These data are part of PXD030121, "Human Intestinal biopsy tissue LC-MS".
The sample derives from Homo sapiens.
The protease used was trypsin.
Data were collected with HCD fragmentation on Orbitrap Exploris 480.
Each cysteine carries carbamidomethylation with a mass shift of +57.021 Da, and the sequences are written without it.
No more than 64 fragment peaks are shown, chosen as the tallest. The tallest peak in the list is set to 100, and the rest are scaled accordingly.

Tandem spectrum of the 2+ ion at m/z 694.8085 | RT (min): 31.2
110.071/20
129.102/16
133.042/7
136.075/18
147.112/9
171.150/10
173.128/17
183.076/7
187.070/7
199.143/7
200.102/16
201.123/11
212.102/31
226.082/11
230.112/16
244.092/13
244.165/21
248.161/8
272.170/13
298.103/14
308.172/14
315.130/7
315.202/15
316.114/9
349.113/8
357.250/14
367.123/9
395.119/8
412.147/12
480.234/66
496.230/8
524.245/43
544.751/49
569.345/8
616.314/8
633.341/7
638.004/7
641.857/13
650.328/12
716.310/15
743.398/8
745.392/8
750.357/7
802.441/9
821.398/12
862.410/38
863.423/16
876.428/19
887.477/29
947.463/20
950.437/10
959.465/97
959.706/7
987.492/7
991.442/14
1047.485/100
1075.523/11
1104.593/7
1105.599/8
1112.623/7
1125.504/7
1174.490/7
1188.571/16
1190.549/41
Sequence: EGENPPDGFMAPK
Confidence in the match: 99%
PTMs: none; Molecular formula: C60H89N15O21S; Calculated monoisotopic mass: 1387.6078 Da; Mass error: -3.9 ppm; Explained intensity: 29%; Bonds covered: 8 of 12; Protein: Bifunctional 3'-phosphoadenosine 5'-phosphosulfate synthase 2 (PAPSS2, O95340); Organism: Homo sapiens; Precursor neutral mass: 1387.602 Da
Annotation:
  959.47 y9
  480.23 y9^2
  862.41 y8
  244.17 y2
  129.10 y1-H2O
  315.20 y3
  298.10 b3-H2O
  412.15 b4-H2O
  650.33 y6
  147.11 y1
  316.11 b3
  187.07 b2